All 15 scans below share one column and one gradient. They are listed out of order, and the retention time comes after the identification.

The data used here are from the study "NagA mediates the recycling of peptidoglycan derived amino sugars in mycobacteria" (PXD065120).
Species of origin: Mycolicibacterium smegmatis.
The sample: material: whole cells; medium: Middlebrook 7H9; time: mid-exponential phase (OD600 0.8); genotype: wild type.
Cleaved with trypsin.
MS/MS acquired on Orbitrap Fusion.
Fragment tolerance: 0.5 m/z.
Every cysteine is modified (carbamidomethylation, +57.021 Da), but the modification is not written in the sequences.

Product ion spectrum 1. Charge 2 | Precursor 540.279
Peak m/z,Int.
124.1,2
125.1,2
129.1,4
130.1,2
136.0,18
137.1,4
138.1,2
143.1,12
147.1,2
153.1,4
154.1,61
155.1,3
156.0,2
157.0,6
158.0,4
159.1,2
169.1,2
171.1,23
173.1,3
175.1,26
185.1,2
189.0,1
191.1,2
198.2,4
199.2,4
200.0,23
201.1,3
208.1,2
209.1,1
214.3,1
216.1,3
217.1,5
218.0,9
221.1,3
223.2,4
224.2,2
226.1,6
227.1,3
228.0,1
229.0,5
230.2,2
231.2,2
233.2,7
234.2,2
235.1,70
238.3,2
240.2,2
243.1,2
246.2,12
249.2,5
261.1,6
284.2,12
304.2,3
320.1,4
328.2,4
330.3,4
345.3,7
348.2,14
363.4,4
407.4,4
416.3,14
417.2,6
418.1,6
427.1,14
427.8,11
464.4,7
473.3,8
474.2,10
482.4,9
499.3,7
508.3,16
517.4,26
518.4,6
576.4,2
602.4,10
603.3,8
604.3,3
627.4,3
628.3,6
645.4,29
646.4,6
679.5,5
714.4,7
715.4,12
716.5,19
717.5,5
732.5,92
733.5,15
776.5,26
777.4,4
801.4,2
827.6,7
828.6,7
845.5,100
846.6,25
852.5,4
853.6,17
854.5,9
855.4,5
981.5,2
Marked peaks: 175.1 is y1, 246.2 is y2, 345.3 is y3, 416.3 is y4, 517.4 is y5, 645.4 is y6, 732.5 is y7, 845.5 is y8, 235.1 is b2, 348.2 is b3, 328.2 is y3-NH3, 499.3 is y5-H2O, 627.4 is y6-H2O, 628.3 is y6-NH3, 714.4 is y7-H2O, 715.4 is y7-NH3, 217.1 is b2-H2O, 320.1 is a3, 518.4 is y5 M+1, 733.5 is y7 M+1, 846.6 is y8 M+1
Rank 1: SM[Oxidation]LSQTAVAR (very strong, 99%)
RT: 24.3 min

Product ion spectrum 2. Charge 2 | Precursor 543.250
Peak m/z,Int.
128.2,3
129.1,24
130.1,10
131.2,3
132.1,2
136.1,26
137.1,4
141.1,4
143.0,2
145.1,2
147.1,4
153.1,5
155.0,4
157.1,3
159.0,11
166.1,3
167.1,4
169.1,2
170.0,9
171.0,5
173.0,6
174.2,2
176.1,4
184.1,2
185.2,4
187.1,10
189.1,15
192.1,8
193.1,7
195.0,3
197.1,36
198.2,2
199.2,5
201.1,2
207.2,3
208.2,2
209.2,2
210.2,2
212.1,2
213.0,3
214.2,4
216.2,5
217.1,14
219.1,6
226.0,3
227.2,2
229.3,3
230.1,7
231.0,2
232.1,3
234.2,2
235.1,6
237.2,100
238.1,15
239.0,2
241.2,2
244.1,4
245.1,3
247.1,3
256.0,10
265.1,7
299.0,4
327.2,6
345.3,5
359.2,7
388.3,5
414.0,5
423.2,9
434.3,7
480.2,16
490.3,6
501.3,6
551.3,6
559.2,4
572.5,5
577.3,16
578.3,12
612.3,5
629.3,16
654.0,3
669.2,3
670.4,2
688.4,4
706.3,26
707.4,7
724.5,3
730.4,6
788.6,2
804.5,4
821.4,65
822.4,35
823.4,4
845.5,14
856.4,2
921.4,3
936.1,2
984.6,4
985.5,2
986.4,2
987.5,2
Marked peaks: 359.2 is y3, 490.3 is y4, 577.3 is y5, 706.3 is y6, 821.4 is y7, 265.1 is b2, 559.2 is y5-H2O, 688.4 is y6-H2O, 247.1 is b2-H2O, 237.2 is a2, 136.1 is Y immonium, 707.4 is y6 M+1, 822.4 is y7 M+1
Rank 1: TYDESMALR (very strong, 99%)
RT: 36.1 min

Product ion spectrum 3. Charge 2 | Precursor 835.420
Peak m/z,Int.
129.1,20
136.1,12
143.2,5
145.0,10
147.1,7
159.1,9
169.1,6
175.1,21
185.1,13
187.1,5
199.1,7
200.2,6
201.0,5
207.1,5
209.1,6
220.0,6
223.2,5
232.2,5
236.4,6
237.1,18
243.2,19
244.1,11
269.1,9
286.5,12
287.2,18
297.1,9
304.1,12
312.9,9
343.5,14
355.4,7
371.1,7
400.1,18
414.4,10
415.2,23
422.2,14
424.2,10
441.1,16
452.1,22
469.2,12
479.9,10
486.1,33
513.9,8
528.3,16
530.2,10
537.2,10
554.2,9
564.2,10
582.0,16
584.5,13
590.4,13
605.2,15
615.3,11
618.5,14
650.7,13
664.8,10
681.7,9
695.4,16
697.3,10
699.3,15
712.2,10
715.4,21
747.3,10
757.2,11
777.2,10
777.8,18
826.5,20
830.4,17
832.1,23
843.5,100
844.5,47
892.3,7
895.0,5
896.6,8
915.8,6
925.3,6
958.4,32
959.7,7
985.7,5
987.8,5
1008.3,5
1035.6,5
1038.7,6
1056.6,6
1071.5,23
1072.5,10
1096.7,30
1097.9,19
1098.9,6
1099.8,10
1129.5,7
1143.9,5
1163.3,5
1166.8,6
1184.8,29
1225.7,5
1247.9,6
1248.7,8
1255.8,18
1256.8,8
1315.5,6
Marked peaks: 147.1 is y1, 528.3 is y4, 615.3 is y5, 843.5 is y7, 958.4 is y8, 479.9 is y8^2, 1071.5 is y9, 1184.8 is y10, 1255.8 is y11, 287.2 is b3, 415.2 is b4, 486.1 is b5, 712.2 is b7, 129.1 is y1-H2O, 1166.8 is y10-H2O, 269.1 is b3-H2O, 469.2 is b5-NH3, 695.4 is b7-NH3, 145.0 is a2, 844.5 is y7 M+1, 1072.5 is y9 M+1, 1256.8 is y11 M+1
Rank 1: DGNQALIDPMSPQRK (very strong, 99%)
RT: 40.7 min

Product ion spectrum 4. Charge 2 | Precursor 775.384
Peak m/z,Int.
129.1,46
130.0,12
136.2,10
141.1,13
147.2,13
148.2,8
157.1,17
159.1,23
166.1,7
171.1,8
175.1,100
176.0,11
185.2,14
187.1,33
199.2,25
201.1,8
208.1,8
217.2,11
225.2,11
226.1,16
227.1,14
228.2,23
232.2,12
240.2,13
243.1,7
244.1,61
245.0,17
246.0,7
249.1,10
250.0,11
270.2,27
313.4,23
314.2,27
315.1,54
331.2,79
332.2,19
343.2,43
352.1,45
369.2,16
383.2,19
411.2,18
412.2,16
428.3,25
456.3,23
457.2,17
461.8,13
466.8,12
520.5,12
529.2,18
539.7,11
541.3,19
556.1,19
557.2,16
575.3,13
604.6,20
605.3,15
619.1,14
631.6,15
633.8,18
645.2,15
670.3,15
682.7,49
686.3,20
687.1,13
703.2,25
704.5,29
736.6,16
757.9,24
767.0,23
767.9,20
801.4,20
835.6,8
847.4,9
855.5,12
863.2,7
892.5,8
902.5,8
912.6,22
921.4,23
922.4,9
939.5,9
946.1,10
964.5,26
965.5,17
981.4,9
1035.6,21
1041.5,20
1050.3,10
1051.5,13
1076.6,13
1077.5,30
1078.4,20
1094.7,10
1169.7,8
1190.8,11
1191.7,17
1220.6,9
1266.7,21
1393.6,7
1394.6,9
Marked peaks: 175.1 is y1, 331.2 is y2, 703.2 is y5, 981.4 is y7, 1094.7 is y8, 682.7 is y11^2, 187.1 is b2, 244.1 is b3, 343.2 is b4, 456.3 is b5, 847.4 is b8, 314.2 is y2-NH3, 686.3 is y5-NH3, 1077.5 is y8-NH3, 226.1 is b3-H2O, 159.1 is a2, 315.1 is a4, 428.3 is a5 or y3-H2O, 1076.6 is a10 or y8-H2O, 136.2 is Y immonium, 1078.4 is y8-NH3 M+1
Rank 1: GEGVLLYDEQDRR (very strong, 99%)
RT: 36.6 min

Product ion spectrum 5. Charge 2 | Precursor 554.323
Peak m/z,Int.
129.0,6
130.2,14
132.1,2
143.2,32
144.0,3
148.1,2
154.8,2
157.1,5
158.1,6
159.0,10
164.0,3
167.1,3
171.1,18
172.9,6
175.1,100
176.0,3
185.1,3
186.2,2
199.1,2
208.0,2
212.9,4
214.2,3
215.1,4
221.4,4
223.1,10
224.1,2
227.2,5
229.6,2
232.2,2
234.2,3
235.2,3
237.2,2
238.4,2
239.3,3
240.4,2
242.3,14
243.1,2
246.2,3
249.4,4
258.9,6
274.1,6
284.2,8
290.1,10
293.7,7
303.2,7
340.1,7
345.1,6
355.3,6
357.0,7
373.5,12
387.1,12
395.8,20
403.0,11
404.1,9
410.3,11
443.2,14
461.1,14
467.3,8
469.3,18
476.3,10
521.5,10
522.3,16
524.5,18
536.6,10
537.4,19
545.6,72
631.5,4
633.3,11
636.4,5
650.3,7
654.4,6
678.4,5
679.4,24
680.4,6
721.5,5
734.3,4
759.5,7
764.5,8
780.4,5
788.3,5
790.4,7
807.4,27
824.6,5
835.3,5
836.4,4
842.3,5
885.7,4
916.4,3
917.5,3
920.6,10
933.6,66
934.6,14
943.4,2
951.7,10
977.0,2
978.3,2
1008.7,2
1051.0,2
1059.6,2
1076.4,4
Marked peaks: 175.1 is y1, 290.1 is y2, 469.3 is y7^2, 171.1 is b2, 284.2 is b3, 933.6 is b8, 467.3 is b8^2, 157.1 is y1-H2O, 158.1 is y1-NH3, 678.4 is y5-H2O, 679.4 is y5-NH3, 807.4 is y6-NH3, 916.4 is b8-NH3, 143.2 is a2, 545.6 is precursor-H2O^2, 680.4 is y5-NH3 M+1, 934.6 is b8 M+1
Rank 1: AVIQHRLDR (strong, 95%)
RT: 20.5 min

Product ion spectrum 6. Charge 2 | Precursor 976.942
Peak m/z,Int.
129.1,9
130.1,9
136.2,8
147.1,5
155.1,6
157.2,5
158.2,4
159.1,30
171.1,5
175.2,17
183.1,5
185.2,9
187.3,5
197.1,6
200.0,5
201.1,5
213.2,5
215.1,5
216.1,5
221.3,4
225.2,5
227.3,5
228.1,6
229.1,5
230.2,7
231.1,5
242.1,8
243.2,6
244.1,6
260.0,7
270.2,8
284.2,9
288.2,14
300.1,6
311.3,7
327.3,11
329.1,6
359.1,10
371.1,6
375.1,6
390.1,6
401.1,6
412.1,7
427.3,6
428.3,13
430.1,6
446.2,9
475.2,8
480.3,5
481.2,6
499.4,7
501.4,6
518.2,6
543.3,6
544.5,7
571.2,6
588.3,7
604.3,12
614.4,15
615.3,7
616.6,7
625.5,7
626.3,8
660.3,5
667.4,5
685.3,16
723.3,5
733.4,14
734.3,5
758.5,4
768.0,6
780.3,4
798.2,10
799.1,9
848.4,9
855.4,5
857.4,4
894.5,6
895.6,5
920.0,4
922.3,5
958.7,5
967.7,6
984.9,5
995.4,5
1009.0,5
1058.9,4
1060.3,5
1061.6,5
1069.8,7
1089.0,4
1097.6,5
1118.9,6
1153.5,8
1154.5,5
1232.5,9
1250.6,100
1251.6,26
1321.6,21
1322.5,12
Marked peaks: 175.2 is y1, 475.2 is y4, 733.4 is y6, 848.4 is y7, 995.4 is y8, 1153.5 is y10, 1250.6 is y11, 1321.6 is y12, 446.2 is b4, 157.2 is y1-H2O, 1232.5 is y11-H2O, 327.3 is b3-H2O, 428.3 is b4-H2O, 614.4 is b5-H2O, 685.3 is b6-H2O, 604.3 is y5 or a5, 734.3 is y6 M+1, 1154.5 is y10 M+1, 1251.6 is y11 M+1, 1322.5 is y12 M+1
Rank 1: ASWTWAPSAFDEEQATR (very strong, 99%)
RT: 84.8 min

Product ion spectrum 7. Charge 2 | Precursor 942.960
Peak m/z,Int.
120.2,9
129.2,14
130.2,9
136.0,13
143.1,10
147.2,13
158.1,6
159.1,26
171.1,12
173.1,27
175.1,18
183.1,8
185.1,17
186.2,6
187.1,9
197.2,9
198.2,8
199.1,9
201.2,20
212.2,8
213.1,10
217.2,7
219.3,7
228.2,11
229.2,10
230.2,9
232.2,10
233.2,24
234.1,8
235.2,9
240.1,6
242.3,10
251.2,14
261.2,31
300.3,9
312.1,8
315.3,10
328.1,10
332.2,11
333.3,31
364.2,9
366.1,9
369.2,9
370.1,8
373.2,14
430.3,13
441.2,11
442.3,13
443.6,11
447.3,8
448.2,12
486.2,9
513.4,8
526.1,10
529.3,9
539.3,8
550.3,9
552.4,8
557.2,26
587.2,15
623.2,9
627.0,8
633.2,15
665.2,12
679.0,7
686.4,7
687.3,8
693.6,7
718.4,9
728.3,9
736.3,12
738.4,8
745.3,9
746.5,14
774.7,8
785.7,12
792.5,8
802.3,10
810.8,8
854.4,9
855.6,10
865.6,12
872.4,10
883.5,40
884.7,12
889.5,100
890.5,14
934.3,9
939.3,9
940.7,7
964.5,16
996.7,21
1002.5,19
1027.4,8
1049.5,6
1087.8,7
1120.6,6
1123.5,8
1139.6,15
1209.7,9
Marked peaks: 147.2 is y1, 333.3 is y2, 448.2 is y3, 792.5 is y6, 889.5 is y7, 1002.5 is y8, 1139.6 is y9, 627.0 is y10^2, 261.2 is b2, 332.2 is b3, 447.3 is b4, 633.2 is b6, 746.5 is b7, 883.5 is b8, 996.7 is b9, 129.2 is y1-H2O, 872.4 is y7-NH3, 728.3 is b7-H2O, 865.6 is b8-H2O, 233.2 is a2, 718.4 is a7, 120.2 is F immonium, 159.1 is W immonium, 884.7 is b8 M+1, 890.5 is y7 M+1
Rank 1: LFADADIHIPTQDDWK (very strong, 99%)
RT: 80.9 min

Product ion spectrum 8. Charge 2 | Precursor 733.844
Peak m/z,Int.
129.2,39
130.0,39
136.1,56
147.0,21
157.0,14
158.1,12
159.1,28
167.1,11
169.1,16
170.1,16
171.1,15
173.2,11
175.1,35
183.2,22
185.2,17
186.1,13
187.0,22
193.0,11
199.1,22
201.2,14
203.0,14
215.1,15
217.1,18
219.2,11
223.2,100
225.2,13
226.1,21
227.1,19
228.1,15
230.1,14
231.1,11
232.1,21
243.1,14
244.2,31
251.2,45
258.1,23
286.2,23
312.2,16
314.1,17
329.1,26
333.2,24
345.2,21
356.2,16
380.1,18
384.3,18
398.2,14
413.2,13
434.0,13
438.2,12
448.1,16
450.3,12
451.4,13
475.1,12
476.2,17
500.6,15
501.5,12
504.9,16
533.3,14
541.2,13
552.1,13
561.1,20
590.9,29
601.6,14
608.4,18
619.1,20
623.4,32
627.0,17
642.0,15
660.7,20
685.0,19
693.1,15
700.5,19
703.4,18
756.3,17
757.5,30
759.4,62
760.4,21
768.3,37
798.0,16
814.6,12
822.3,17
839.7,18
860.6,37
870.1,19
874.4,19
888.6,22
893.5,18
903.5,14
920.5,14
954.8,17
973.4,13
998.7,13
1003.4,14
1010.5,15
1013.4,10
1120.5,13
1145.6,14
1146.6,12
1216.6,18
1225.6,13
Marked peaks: 147.0 is y1, 333.2 is y2, 533.3 is y4, 759.4 is y6, 860.6 is y7, 973.4 is y8, 1145.6 is y10, 1216.6 is y11, 251.2 is b2, 129.2 is y1-H2O, 476.2 is b5-H2O, 223.2 is a2, 136.1 is Y immonium, 159.1 is W immonium, 760.4 is y6 M+1, 1146.6 is y10 M+1
Rank 1: SYAGDITPEEAWK (very strong, 99%)
RT: 57.3 min

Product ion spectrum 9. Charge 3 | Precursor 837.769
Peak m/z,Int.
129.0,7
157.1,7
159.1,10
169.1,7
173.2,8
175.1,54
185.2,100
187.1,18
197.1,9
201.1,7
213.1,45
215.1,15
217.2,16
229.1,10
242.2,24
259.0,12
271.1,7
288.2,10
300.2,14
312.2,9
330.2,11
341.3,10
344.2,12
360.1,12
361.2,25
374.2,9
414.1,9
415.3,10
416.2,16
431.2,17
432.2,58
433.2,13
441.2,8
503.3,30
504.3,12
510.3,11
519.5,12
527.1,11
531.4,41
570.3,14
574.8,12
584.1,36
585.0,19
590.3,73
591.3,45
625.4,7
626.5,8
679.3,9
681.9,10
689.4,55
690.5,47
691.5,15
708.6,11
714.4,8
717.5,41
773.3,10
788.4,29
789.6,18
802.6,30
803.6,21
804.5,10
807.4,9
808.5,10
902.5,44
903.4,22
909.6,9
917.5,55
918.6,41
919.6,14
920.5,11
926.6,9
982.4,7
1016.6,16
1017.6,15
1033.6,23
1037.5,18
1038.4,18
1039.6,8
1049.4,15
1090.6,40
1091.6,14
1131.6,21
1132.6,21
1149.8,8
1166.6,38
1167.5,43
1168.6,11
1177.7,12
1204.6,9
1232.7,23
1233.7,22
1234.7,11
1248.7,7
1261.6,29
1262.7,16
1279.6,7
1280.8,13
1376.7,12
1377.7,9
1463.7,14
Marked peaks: 175.1 is y1, 288.2 is y2, 416.2 is y3, 503.3 is y4, 590.3 is y5, 689.4 is y6, 802.6 is y7, 917.5 is y8, 1016.6 is y9, 1131.6 is y10, 1232.7 is y11, 902.5 is y16^2, 242.2 is b2, 341.3 is b3, 807.4 is b7, 1037.5 is b9, 519.5 is b9^2, 1166.6 is b10, 584.1 is b10^2, 1279.6 is b11, 157.1 is y1-H2O, 271.1 is y2-NH3, 1261.6 is b11-H2O, 504.3 is y4 M+1, 1233.7 is y11 M+1, 1262.7 is b11-H2O M+1
Rank 1: IQVEHTVTEEITDVDLVSSQLR (very strong, 99%)
RT: 86.7 min

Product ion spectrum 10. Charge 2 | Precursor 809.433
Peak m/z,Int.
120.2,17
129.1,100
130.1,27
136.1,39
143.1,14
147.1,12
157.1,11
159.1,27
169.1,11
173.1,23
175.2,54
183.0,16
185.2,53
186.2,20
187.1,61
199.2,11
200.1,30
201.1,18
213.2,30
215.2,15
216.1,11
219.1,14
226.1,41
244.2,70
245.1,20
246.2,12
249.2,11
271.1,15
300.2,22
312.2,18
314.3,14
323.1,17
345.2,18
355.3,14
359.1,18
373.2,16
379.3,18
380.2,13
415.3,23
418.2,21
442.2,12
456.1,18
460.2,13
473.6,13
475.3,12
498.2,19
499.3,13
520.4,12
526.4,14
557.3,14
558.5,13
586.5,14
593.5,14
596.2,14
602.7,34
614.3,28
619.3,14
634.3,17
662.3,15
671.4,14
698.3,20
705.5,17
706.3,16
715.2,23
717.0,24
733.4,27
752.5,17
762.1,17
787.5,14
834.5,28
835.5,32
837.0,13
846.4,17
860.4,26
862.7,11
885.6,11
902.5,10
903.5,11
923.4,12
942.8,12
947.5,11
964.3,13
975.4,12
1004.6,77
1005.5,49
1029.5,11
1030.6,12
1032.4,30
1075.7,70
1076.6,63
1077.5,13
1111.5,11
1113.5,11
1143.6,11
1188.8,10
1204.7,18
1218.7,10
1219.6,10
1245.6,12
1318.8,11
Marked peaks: 175.2 is y1, 246.2 is y2, 634.3 is y5, 705.5 is y6, 834.5 is y7, 947.5 is y8, 1004.6 is y9, 1075.7 is y10, 602.7 is y11^2, 1318.8 is y12, 187.1 is b2, 300.2 is b3, 415.3 is b4, 614.3 is b6, 671.4 is b7, 157.1 is y1-H2O, 169.1 is b2-H2O, 526.4 is b5-NH3, 159.1 is a2, 120.2 is F immonium, 1005.5 is y9 M+1
Rank 1: DALDKAGIEAQFIAR (very strong, 99%)
RT: 66.3 min

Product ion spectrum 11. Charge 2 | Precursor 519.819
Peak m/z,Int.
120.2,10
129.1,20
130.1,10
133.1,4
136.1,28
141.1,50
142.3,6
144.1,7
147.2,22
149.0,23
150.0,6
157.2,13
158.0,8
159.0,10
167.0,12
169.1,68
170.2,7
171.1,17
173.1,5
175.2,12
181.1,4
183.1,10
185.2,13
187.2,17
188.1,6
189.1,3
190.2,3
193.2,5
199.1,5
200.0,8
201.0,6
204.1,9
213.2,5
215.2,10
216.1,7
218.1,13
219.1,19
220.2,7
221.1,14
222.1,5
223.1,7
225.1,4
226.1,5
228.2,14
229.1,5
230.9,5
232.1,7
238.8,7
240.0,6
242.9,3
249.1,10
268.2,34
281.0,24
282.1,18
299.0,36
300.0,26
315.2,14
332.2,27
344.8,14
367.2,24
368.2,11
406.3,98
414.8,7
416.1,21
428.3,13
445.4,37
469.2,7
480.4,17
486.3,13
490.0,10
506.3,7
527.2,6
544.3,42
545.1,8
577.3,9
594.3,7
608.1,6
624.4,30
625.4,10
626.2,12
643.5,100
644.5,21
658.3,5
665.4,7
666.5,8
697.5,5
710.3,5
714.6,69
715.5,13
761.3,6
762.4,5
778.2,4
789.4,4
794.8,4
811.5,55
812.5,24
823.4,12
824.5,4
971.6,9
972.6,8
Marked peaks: 147.2 is y1, 218.1 is y2, 332.2 is y3, 445.4 is y4, 544.3 is y5, 643.5 is y6, 714.6 is y7, 811.5 is y8, 406.3 is y8^2, 129.1 is b2, 228.2 is b3, 315.2 is y3-NH3, 428.3 is y4-NH3, 697.5 is y7-NH3, 545.1 is y5 M+1, 644.5 is y6 M+1, 715.5 is y7 M+1, 812.5 is y8 M+1
Rank 1: AGVPAVVLNAK (very strong, 99%)
RT: 44.4 min

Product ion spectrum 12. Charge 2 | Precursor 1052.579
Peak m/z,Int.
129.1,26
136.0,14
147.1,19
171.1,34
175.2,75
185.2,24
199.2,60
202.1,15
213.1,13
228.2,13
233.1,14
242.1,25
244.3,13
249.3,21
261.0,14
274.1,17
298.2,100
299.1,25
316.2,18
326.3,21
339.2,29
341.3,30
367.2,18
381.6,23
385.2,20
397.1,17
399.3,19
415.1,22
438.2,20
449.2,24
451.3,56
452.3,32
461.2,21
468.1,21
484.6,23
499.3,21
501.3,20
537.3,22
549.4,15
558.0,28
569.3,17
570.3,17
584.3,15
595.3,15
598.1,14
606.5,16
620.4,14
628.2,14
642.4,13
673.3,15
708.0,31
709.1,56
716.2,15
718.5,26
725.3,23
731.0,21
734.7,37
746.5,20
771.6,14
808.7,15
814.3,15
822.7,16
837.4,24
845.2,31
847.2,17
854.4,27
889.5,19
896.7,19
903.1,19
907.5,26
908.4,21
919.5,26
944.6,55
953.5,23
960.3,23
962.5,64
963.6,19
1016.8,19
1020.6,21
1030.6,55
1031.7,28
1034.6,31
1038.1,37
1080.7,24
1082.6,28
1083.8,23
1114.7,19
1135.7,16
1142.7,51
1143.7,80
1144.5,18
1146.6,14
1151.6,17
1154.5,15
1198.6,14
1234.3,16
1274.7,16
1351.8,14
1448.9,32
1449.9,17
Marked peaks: 175.2 is y1, 501.3 is y4, 837.4 is y7, 1080.7 is y10, 1151.6 is y11, 1351.8 is y13, 1448.9 is y14, 199.2 is b2, 298.2 is b3, 397.1 is b4, 953.5 is b10, 919.5 is y8-NH3, 537.3 is b6-H2O, 171.1 is a2, 1449.9 is y14 M+1
Rank 1: VVVVGTTPAEAGSVHAQVVQR (very strong, 99%)
RT: 42.2 min

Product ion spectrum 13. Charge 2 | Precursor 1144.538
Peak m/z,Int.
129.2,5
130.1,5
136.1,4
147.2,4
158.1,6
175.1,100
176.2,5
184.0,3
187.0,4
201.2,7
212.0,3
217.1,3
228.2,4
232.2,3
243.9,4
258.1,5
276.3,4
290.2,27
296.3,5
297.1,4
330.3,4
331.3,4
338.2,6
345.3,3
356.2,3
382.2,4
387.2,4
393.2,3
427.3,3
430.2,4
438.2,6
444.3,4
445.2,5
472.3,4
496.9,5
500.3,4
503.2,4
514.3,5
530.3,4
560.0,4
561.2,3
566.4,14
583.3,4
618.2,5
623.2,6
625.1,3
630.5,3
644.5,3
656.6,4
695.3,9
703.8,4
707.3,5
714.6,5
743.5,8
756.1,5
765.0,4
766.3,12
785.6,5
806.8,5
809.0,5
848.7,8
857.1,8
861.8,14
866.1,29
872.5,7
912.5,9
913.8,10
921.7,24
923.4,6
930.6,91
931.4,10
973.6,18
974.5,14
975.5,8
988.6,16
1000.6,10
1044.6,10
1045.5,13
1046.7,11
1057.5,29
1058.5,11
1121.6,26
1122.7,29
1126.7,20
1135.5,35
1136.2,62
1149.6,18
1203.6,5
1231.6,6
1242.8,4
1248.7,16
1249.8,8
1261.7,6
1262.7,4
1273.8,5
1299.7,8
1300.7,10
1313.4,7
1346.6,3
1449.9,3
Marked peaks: 175.1 is y1, 290.2 is y2, 566.4 is y4, 695.3 is y5, 766.3 is y6, 1057.5 is y9, 809.0 is y14^2, 866.1 is y15^2, 930.6 is y16^2, 1044.6 is y18^2, 201.2 is b2, 743.5 is b7, 1231.6 is b11, 158.1 is y1-NH3, 857.1 is y15-H2O^2, 296.3 is b3-H2O, 530.3 is a5, 1300.7 is a12, 1135.5 is precursor-H2O^2, 1058.5 is y9 M+1
Rank 1: VTLDENAGFRQPGHAEFEDR (very strong, 99%)
RT: 40.6 min

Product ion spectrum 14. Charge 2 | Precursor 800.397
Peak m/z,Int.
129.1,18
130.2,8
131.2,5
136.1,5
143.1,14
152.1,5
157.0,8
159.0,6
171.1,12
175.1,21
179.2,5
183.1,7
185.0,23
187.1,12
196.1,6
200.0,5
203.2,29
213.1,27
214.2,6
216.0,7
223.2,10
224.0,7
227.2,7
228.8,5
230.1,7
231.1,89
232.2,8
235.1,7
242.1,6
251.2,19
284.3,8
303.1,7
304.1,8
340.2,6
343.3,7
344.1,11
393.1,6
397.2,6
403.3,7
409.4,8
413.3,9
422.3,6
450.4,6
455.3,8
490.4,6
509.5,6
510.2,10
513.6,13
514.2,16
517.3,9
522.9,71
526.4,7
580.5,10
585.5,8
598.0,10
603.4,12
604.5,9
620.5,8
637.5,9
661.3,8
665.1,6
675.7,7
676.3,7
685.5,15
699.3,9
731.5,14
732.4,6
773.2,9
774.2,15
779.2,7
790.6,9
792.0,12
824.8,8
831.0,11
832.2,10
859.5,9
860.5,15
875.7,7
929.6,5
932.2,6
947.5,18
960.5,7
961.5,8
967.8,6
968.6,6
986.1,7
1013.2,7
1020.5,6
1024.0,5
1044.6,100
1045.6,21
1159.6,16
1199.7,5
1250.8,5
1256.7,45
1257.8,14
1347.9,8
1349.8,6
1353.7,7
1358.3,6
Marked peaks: 175.1 is y1, 304.1 is y2, 403.3 is y3, 603.4 is y5, 731.5 is y6, 860.5 is y7, 947.5 is y8, 1044.6 is y9, 522.9 is y9^2, 1159.6 is y10, 580.5 is y10^2, 1256.7 is y11, 685.5 is y12^2, 231.1 is b2, 344.1 is b3, 929.6 is y8-H2O, 213.1 is b2-H2O, 203.2 is a2, 413.3 is a4, 732.4 is y6 M+1, 1045.6 is y9 M+1, 1257.8 is y11 M+1
Rank 1: TELPDPSEQSLVER (very strong, 99%)
RT: 55.0 min

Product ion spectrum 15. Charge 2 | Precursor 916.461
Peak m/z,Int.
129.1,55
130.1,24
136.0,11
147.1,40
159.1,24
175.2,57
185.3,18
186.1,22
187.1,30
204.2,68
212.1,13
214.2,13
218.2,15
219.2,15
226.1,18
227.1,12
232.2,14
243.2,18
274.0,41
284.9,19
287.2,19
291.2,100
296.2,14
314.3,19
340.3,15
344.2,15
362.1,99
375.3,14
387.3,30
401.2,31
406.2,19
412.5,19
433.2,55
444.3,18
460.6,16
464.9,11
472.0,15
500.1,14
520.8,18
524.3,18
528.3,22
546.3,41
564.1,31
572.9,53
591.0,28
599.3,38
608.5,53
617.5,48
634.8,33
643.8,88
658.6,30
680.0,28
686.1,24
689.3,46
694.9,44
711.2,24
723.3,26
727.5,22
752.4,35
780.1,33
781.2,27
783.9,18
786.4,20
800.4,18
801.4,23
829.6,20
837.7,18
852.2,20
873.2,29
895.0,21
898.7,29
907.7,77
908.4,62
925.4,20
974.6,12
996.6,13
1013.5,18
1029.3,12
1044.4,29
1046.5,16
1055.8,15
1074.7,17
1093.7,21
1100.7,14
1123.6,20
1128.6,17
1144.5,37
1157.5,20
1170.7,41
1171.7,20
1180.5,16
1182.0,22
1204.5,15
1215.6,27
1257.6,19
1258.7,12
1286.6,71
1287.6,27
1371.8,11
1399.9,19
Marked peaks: 147.1 is y1, 204.2 is y2, 291.2 is y3, 362.1 is y4, 433.2 is y5, 546.3 is y6, 617.5 is y7, 1100.7 is y12, 780.1 is y16^2, 873.2 is y18^2, 159.1 is b2, 274.0 is b3, 387.3 is b4, 1144.5 is b11, 572.9 is b11^2, 1286.6 is b13, 129.1 is y1-H2O, 187.1 is y2-NH3, 344.2 is y4-H2O, 528.3 is y6-H2O, 599.3 is b6-H2O, 608.5 is y13^2 or b12^2, 1215.6 is y13 or b12, 907.7 is precursor-H2O^2, 1287.6 is b13 M+1
Rank 1: SADLETDRANAAALAASGK (very strong, 99%)
RT: 38.1 min